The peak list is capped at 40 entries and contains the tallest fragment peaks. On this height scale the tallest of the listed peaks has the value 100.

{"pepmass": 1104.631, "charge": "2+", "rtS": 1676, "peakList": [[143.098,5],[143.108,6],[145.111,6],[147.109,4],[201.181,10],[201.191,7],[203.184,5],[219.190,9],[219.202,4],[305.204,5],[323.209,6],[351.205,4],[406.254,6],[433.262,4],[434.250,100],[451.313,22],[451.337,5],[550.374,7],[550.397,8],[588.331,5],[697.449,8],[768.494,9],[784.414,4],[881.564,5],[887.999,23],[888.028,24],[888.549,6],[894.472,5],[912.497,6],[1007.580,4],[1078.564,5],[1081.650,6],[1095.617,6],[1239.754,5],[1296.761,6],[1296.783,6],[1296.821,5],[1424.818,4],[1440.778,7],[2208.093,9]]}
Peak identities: 451.313 [y1 +K(+304.21)]; 550.397 [y2 +V]; 697.449 [y3 +F]; 768.494 [y4 +A]; 881.564 [y5 +I]; 1239.754 [y9]; 1296.783 [y10 +G]; 1424.818 [y11 +Q]; 888.028 [y15^2]; 434.250 [b1 +(+304.21)-E]; 588.331 [b3 +PG]; 912.497 [b6 +PVQ]; 1440.778 [b12]; 406.254 [a1]; 1095.617 [p-H2O^2]
Top hit: (+304.21)-EPGPVQGGTTVIAFVK(+304.21) (secure, 99%)
Modified residues: an iTRAQ 8-plex tag on the N-terminus and an iTRAQ 8-plex tag on K16
Molecular formula: C87[13C]14H166N24[15N]2O28
Neutral mass: 2207.247 Da
Order not fixed by the main ion series: P2-G3, P4-V5, G8-V11

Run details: Origin (species): Arachis hypogaea. Recorded for this sample: run type: fraction series; material: shell; extract: high-pH reversed-phase peptide fraction; itraq channels: mixed treatment conditions. Protease: trypsin. MS/MS acquired on TripleTOF 5600.